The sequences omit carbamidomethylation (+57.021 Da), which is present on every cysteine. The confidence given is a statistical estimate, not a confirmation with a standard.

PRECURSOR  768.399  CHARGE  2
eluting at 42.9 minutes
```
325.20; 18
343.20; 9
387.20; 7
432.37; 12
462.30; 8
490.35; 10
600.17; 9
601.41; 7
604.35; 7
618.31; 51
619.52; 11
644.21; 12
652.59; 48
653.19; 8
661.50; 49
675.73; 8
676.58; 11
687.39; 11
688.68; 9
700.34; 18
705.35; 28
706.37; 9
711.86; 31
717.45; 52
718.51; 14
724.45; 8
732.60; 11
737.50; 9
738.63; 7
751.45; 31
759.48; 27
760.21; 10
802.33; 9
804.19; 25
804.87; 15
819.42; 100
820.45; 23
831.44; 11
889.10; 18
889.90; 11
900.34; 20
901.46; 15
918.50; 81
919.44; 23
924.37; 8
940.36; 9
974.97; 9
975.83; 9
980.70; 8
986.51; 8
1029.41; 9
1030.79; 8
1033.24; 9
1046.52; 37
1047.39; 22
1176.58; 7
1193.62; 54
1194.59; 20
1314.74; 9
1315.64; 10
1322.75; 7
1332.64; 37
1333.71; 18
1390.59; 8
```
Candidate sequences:
  ITQFQVNSGEEVGK | very strong, 99%
Mods: none | Calculated monoisotopic mass: 1534.7627 Da | Matched intensity: 69% | Order not fixed by the main ion series: S8-E10, E11-V12, G13-K14
Ion assignments:
```
325.20; 18 (b3-H2O)
343.20; 9 (b3)
387.20; 7 (n/a)
432.37; 12 (y4)
462.30; 8 (a4)
490.35; 10 (b4)
600.17; 9 (n/a)
601.41; 7 (n/a)
604.35; 7 (n/a)
618.31; 51 (y6 or b5)
619.52; 11 (n/a)
644.21; 12 (n/a)
652.59; 48 (y12-H2O 2+)
653.19; 8 (n/a)
661.50; 49 (y12 2+)
675.73; 8 (n/a)
676.58; 11 (n/a)
687.39; 11 (y7-H2O)
688.68; 9 (n/a)
700.34; 18 (b6-NH3)
705.35; 28 (y7)
706.37; 9 (y7 M+1)
711.86; 31 (y13 2+)
717.45; 52 (b6)
718.51; 14 (b6 M+1)
724.45; 8 (n/a)
732.60; 11 (n/a)
737.50; 9 (n/a)
738.63; 7 (n/a)
751.45; 31 (n/a)
759.48; 27 (precursor-H2O 2+)
760.21; 10 (n/a)
802.33; 9 (n/a)
804.19; 25 (n/a)
804.87; 15 (n/a)
819.42; 100 (y8)
820.45; 23 (y8 M+1)
831.44; 11 (b7)
889.10; 18 (n/a)
889.90; 11 (n/a)
900.34; 20 (n/a)
901.46; 15 (n/a)
918.50; 81 (y9)
919.44; 23 (y9 M+1)
924.37; 8 (n/a)
940.36; 9 (n/a)
974.97; 9 (n/a)
975.83; 9 (n/a)
980.70; 8 (n/a)
986.51; 8 (n/a)
1029.41; 9 (n/a)
1030.79; 8 (n/a)
1033.24; 9 (n/a)
1046.52; 37 (y10)
1047.39; 22 (y10 M+1)
1176.58; 7 (y11-NH3)
1193.62; 54 (y11)
1194.59; 20 (y11 M+1)
1314.74; 9 (b12-H2O)
1315.64; 10 (b12-NH3)
1322.75; 7 (n/a)
1332.64; 37 (b12)
1333.71; 18 (b12 M+1)
1390.59; 8 (n/a)
```

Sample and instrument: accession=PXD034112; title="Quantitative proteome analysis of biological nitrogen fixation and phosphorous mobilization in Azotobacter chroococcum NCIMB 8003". Sample details: organism: Azotobacter chroococcum; strain: NCIMB 8003; material: cells. Proteins were cut into peptides with trypsin. Acquisition details: instrument Orbitrap Fusion, fragmentation CID. Low-resolution MS/MS; allow 0.5 m/z on fragment masses.